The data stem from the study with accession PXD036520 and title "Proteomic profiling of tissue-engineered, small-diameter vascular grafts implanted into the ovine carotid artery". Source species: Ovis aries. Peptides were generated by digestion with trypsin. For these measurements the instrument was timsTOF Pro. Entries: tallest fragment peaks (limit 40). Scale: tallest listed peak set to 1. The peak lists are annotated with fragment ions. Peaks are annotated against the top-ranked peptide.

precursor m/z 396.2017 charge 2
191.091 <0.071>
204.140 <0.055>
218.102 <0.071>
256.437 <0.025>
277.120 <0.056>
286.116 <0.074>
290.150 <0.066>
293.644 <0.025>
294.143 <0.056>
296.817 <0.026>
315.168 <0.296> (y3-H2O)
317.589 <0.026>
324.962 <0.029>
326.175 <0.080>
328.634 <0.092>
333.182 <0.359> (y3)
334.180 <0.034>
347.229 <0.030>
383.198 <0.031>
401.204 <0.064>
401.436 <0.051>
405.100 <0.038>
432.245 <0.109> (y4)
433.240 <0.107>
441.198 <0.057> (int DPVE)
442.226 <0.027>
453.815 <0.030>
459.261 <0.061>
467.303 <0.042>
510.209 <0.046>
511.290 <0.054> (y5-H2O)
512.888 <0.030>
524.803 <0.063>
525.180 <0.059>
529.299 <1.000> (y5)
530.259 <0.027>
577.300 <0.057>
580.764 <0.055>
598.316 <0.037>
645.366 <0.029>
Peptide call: FDPVEGK
Assignment confidence: 0.90
Modified residues: none
Calculated mass: 790.3861 Da
Intensity explained: 53%
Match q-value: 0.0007
Measured neutral mass: 790.389 Da
Order taken from the database: F1-D2, E5-K7